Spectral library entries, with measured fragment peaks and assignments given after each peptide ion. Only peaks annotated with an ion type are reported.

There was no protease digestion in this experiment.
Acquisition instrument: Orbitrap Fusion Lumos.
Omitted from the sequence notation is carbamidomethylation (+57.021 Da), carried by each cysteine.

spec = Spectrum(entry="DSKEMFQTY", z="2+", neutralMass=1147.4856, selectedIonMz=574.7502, Mz=[120.080,136.075,182.081,265.117,276.133,283.128,345.176,442.193,460.201,591.241,720.301,738.307,848.358,866.369,967.412], rel=[53,89,100,17,15,87,15,20,31,57,15,61,16,28,13], label=["imm F","imm Y","y1","y2-18","int FQ","y2","int SKE","b4-18","b4","b5","b6-18","b6","b7-18","b7","b8"])
Estimated probability: 99%

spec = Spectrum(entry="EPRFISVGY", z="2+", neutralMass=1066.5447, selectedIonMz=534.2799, Mz=[120.081,136.075,159.112,182.081,187.107,239.102,512.260,514.313,601.345,615.359,625.344,643.354,700.415,702.389,712.375,730.386,801.460,811.444,829.455,858.481,868.465,886.475], rel=[12,43,7,91,5,100,10,6,12,9,20,17,23,6,91,66,76,56,85,10,43,80], label=["imm F","imm Y","int SV-28","y1","int SV","y2","b4-18","int PRFI","int PRFIS","a5","b5-18","b5","int PRFISV","a6","b6-18","b6","a7","b7-18","b7","a8","b8-18","b8"])
Estimated probability: 99%

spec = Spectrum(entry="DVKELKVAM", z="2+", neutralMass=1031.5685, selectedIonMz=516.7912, Mz=[143.118,150.058,171.112,187.107,215.102,221.095,371.227,448.257,470.295,472.238,499.323,561.341,585.322,690.384,713.417,794.474,801.451,812.486,818.478,855.526,883.524,917.545,1032.572], rel=[5,18,6,39,7,25,6,7,13,10,5,13,11,28,11,17,18,26,100,13,23,34,91], label=["int VA-28","y1","int VA","a2","b2","y2","int KEL","y4","int VKEL","b4","int KELK","y5","b5","y6","b6","b7-18","y7-17","b7","y7","a8","b8","y8","precursor"])
Estimated probability: 99%

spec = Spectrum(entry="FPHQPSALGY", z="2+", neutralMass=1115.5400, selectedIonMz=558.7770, Mz=[120.081,136.075,182.081,235.118,239.102,266.124,363.176,382.185,510.245,618.297,676.318,694.327,737.372,747.356,765.366,850.455,878.450,907.475,935.471], rel=[26,41,88,11,100,27,25,11,39,16,14,14,23,11,93,35,79,8,57], label=["imm F","imm Y","y1","int PH","y2","int HQ","int PHQ","b3","b4","int PHQPSA","b6-18","b6","a7","b7-18","b7","a8","b8","a9","b9"])
Estimated probability: 99%